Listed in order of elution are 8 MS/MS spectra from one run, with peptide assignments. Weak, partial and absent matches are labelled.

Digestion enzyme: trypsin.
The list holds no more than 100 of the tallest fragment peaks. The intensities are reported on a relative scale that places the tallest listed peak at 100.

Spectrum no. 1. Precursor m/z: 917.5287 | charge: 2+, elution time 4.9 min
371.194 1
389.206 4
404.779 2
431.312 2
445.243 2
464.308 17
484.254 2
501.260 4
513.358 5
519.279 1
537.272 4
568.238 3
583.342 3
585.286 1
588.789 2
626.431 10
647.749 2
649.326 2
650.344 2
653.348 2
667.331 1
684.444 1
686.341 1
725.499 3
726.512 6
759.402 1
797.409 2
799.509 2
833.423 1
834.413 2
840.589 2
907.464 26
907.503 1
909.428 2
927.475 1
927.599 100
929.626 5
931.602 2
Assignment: HEGTIQIQKRQQLVR
Certainty: 60%
Fragment annotation: 907.464 b8, 927.599 y7

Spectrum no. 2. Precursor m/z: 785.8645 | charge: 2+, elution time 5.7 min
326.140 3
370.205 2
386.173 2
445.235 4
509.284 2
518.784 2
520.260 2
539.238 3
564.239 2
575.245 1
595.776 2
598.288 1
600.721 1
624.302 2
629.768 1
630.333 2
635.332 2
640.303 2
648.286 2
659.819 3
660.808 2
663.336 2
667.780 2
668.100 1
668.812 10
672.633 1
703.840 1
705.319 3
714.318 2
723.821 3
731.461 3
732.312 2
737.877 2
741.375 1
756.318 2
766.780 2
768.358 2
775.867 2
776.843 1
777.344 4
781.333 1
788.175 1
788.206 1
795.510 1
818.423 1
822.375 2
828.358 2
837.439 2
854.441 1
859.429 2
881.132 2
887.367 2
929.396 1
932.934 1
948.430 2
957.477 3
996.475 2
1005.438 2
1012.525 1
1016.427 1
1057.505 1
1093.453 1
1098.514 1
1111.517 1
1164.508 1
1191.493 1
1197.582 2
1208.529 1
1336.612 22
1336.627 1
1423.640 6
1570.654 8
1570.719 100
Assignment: FSPENTRDDTFNK
Certainty: 90%
Chemical formula: C67H99N19O25
Fragment annotation: 575.245 b5, 624.302 y5, 668.812 y11^2+, 777.344 prec-NH3^2+, 996.475 y8, 1336.612 y11, 1423.640 y12, 1570.719 prec

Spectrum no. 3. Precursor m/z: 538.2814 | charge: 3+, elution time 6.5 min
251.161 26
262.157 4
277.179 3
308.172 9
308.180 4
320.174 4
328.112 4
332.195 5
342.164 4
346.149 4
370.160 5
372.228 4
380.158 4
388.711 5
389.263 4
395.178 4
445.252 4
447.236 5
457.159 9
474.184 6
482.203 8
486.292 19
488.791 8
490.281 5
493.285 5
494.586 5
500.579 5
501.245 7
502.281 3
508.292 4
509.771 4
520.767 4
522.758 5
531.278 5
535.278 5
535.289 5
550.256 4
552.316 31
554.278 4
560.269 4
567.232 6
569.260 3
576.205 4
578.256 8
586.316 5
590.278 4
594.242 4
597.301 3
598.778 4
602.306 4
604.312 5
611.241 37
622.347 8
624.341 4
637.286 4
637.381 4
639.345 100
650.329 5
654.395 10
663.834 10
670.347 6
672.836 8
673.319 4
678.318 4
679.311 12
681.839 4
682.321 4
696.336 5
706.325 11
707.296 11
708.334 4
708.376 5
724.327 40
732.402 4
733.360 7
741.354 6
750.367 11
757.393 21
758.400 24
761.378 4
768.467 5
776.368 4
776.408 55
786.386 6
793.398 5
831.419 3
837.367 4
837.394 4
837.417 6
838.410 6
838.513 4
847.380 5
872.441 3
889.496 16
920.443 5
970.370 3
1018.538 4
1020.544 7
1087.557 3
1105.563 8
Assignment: IHQESELHSYLTR
Certainty: 99%
Chemical formula: C70H109N21O23
Fragment annotation: 320.174 y5^2+, 372.228 y3-NH3, 388.711 y6^2+, 445.252 y7^2+, 474.184 internal QESE, 482.203 internal HQES, 500.579 y12^3+, 501.245 internal LHSY, 509.771 y8^2+, 535.289 y4-NH3, 552.316 y4, 578.256 b5-NH3, 639.345 y5, 672.836 y11-H2O^2+, 673.319 y11-NH3^2+, 681.839 y11^2+, 696.336 a6, 706.325 b6-H2O, 707.296 b6-NH3, 724.327 b6, 741.354 y12-H2O^2+, 750.367 y12^2+, 758.400 y6-H2O, 776.408 y6, 837.417 b7, 889.496 y7, 1018.538 y8, 1087.557 y9-H2O, 1105.563 y9

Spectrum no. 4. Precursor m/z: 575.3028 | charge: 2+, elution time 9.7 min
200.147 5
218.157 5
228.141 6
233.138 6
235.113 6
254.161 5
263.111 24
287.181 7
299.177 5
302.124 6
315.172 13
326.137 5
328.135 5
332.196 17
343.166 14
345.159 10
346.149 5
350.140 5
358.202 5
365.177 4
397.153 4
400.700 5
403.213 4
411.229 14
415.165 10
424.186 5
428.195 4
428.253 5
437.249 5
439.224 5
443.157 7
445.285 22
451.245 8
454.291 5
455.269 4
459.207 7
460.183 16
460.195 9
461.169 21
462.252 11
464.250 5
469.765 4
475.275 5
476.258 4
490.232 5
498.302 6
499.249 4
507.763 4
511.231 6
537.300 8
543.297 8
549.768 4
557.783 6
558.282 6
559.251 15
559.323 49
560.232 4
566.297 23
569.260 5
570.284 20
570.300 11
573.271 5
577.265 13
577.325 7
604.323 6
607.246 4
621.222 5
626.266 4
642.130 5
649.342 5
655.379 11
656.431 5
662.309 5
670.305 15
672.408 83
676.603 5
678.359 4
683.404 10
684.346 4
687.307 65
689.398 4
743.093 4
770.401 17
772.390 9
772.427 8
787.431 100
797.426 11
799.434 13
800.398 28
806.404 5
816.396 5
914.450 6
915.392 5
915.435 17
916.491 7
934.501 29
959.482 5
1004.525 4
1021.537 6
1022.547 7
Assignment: QSFDLNINAK
Certainty: 99%
Chemical formula: C50H80N14O17
Fragment annotation: 315.172 y3-NH3, 332.196 y3, 343.166 internal DLN, 345.159 b3-H2O, 428.253 y4-NH3, 445.285 y4, 460.183 b4-H2O, 461.169 b4-NH3, 490.232 internal FDLN, 559.323 y5, 566.297 prec-H2O^2+, 573.271 b5-H2O, 655.379 y6-NH3, 672.408 y6, 687.307 b6-H2O, 770.401 y7-NH3, 787.431 y7, 800.398 b7-H2O, 914.450 b8-H2O, 915.435 b8-NH3, 916.491 y8-H2O, 934.501 y8, 1021.537 y9, 1022.547 y9 13C

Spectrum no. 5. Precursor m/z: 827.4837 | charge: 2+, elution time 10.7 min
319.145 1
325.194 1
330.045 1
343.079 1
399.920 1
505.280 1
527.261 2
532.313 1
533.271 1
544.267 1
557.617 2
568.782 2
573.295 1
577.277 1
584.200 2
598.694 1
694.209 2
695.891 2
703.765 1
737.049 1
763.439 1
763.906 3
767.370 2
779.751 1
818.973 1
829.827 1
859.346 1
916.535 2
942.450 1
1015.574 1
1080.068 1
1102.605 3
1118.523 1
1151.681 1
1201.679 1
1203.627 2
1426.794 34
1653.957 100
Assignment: KVPQVSTPTLVEISR
Certainty: 90%
Chemical formula: C73H128N20O23
Fragment annotation: 763.439 y14^2+, 818.973 prec-NH3^2+, 1015.574 y9, 1102.605 y10, 1201.679 y11, 1426.794 y13, 1653.957 prec

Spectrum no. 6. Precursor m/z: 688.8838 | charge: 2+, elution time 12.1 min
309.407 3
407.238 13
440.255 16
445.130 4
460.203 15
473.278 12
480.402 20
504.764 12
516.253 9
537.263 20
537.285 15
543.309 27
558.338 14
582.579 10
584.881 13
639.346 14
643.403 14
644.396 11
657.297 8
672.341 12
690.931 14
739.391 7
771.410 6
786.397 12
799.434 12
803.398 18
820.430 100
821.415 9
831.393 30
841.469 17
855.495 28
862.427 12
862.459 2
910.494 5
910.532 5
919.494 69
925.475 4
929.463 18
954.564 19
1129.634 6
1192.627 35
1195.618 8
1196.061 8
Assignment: AISSVVNVAEM[Oxidation]IK
Certainty: 90%
Chemical formula: C59H105N15O20S
Protein's organism: Plasmodium berghei
Fragment annotation: 407.238 y3, 440.255 b5-H2O, 803.398 y7-NH3, 820.430 y7, 841.469 b9, 855.495 y8-CH4SO, 919.494 y8, 954.564 y9-CH4SO, 1192.627 y11

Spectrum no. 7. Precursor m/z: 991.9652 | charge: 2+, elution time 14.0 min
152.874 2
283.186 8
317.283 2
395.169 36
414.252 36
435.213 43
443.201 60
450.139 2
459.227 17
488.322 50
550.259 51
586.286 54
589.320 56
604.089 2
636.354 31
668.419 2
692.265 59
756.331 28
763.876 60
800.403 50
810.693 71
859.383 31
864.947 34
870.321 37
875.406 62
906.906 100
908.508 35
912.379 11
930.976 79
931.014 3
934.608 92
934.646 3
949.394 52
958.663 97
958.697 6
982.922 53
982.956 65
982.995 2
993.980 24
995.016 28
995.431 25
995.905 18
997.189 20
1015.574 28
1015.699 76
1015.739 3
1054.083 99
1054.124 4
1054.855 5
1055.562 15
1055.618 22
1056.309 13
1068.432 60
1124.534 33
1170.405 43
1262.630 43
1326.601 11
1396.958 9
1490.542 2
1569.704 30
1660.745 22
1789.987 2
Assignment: AVGVSGDASDYYYM[Oxidation]ILSR
Certainty: 90%
Chemical formula: C87H131N21O30S
Fragment annotation: 488.322 y4, 586.286 b7, 859.383 b10, 906.906 y16^2+, 982.956 prec-H2O^2+, 1124.534 y8, 1326.601 y10, 1569.704 y13

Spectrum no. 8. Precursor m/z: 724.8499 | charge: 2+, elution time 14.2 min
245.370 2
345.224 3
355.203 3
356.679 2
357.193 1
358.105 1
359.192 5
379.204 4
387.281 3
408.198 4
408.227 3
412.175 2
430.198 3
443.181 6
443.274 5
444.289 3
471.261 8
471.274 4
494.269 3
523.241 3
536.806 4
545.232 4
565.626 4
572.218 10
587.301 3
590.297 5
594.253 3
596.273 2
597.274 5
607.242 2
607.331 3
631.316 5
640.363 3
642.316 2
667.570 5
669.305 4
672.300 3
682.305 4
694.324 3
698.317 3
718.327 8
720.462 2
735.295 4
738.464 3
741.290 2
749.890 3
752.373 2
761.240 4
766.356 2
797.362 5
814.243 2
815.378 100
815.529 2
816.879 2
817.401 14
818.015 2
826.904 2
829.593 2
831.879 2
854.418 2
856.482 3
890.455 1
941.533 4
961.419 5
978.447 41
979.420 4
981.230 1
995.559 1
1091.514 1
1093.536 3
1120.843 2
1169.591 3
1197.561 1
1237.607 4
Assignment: [Gln->pyro-Glu]-QVFLYPETDEPK
Certainty: 90%
Chemical formula: C68H97N13O22
Fragment annotation: 355.203 y3-H2O, 408.198 y7^2+, 443.181 internal PETD, 471.261 b4, 572.218 internal PETDE, 718.327 y6, 797.362 y7-H2O, 815.378 y7, 961.419 y8-NH3, 978.447 y8, 1091.514 y9